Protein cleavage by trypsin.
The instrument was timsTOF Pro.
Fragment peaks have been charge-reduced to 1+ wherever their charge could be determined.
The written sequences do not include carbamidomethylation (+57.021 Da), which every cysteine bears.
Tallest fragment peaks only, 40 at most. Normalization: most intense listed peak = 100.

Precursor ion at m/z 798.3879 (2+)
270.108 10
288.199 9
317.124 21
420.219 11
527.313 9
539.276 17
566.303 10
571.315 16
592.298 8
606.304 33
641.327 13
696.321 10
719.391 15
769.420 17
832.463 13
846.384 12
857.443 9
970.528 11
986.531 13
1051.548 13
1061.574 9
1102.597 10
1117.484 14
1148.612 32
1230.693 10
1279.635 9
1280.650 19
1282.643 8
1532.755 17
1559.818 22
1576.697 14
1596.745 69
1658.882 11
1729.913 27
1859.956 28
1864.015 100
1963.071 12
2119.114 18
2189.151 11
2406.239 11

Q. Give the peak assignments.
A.
420.219	y3
606.304	y4
719.391	y5
832.463	y6
1061.574	y8
1148.612	y9
1279.635	y10
317.124	b3
566.303	y9-NH3++

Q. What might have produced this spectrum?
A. CGVMSQTLIWCLK - 99%

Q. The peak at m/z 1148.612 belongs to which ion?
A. You are looking at y9 at m/z 1148.612, which corresponds to the last 9 residues (SQTLIWCLK), charge 1+.

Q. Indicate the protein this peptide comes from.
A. Izumo sperm-egg fusion protein 1 (Izumo1, Q9D9J7), residues 139 to 151.

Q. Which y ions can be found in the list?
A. y3, y4, y5, y6, y8, y9 and y10.